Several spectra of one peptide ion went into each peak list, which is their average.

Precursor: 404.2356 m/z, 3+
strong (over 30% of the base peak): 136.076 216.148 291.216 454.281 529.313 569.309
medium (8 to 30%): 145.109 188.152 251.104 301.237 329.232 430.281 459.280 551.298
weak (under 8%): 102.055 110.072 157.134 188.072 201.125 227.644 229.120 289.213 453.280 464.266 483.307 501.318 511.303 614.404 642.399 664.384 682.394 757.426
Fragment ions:
imm. E: 102.055
imm. Y: 136.076
cleaved tag: 145.109
a1+: 188.152
internal-LD-CO: 201.125
b1+: 216.148
y2++: 227.644
internal-LD: 229.120
y1+: 291.216
a2+: 301.237
b2+: 329.232
a3+: 430.281
y2+: 454.281
a4+: 501.318
b4-H2O+: 511.303
b4+: 529.313
y3-H2O+: 551.298
y3+: 569.309
a5+: 614.404
b5+: 642.399
y4-H2O+: 664.384
y4+: 682.394
b6+: 757.426
Likeliest peptide: (+144.10)-AIEALDYK(+144.10)
Assignment confidence: very strong, 99%
Molecular formula: C50[13C]6H91N11[15N]2O16; Backbone bonds with an ion: 6 of 7; Order not fixed by the main ion series: E3-A4

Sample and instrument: Derived from Plasmodium falciparum. Fragmentation by HCD.